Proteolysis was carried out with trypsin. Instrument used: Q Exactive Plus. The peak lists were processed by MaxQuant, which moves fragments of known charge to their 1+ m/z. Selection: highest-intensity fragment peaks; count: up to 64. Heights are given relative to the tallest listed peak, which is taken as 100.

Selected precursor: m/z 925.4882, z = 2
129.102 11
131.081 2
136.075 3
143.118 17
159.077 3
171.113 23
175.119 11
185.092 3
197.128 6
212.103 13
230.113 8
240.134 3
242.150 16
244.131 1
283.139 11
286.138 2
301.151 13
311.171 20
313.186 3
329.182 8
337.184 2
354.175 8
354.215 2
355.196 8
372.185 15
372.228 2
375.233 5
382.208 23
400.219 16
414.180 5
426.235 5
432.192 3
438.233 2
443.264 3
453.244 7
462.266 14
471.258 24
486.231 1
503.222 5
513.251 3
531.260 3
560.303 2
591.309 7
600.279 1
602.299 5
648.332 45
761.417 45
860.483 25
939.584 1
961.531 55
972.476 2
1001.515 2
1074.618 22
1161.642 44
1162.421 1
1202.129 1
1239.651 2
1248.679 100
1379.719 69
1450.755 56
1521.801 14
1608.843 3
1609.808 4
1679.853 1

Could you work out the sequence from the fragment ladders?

Precursor neutral mass is 1848.962 Da (m/z 925.4882, charge state 2+).

y fragments, read from the C-terminus, starting with one water and one proton (19.018):
y1 175.119: +156.101 = R
y3 375.233: +200.114 = perhaps L/I + S, or T + V (order unknown)
y4 462.266: +87.033 = S
y5 591.309: +129.043 = E
y6 648.332: +57.023 = G
y7 761.417: +113.085 = L/I
y8 860.483: +99.066 = V
y9 961.531: +101.048 = T
y10 1074.618: +113.087 = L/I
y11 1161.642: +87.024 = S
y12 1248.679: +87.037 = S
y13 1379.719: +131.040 = M
y14 1450.755: +71.036 = A
y15 1521.801: +71.046 = A
y17 1679.853: +158.052 = perhaps A + S, or G + T (order unknown)
Last y -> MH+ (whole peptide): 170.12 = perhaps A + V, or G + L/I (order unknown)

Series: b; read from: N-terminus; start: a proton (1.007):
b2 171.113: +170.106 = perhaps A + V, or G + L/I (order unknown)
b3 242.150: +71.037 = A
b4 329.182: +87.032 = S
b5 400.219: +71.037 = A
b6 471.258: +71.039 = A
b7 602.299: +131.041 = M

That gives [gap 170.106]ASAAMSSLTVLGES[gap 200.114]R; these steps do not settle the rest. L = Leu or Ile.

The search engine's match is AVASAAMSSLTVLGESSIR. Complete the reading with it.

AV accounts for the 170.106 gap (calc. 170.106).
SI accounts for the 200.114 gap (calc. 200.116).
Peptide mass: 1848.962 Da (calculated).

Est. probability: 99%
Peaks accounted for: 131.081 -> int AS-CO, 143.118 -> a2, 159.077 -> int AS, 171.113 -> b2, 175.119 -> y1, 212.103 -> int ASA-H2O, 230.113 -> int ASA, 242.150 -> b3, 301.151 -> int ASAA, 311.171 -> b4-H2O, 329.182 -> b4, 375.233 -> y3, 382.208 -> b5-H2O, 400.219 -> b5, 443.264 -> a6, 453.244 -> b6-H2O, 462.266 -> y4, 471.258 -> b6, 591.309 -> y5, 602.299 -> b7, 648.332 -> y6, 761.417 -> y7, 860.483 -> y8, 961.531 -> y9, 972.476 -> b11-H2O, 1074.618 -> y10, 1161.642 -> y11, 1248.679 -> y12, 1379.719 -> y13, 1450.755 -> y14, 1521.801 -> y15, 1679.853 -> y17